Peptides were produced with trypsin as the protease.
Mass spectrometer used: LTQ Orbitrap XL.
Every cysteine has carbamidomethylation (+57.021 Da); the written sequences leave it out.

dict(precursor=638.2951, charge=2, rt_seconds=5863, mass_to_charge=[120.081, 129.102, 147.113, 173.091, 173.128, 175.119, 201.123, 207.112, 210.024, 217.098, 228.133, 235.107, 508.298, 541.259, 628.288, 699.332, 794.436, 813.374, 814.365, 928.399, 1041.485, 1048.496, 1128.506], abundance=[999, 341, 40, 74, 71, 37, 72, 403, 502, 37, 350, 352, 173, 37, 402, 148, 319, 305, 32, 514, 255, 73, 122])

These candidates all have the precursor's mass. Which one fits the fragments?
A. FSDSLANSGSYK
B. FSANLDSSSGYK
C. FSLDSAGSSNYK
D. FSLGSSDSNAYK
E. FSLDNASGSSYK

E, namely FSLDNASGSSYK. b and y ions matched in the spectrum: 5 for A, 6 for B, 6 for C, 5 for D and 9 for E.

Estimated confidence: 0.99
Peak annotations:
120.081: F immonium
129.102: y1-18
147.113: y1
173.128: int SL-28
201.123: int SL
207.112: a2
217.098: b2-18
235.107: b2
541.259: y5
628.288: y6
699.332: y7
813.374: y8
928.399: y9
1041.485: y10
1128.506: y11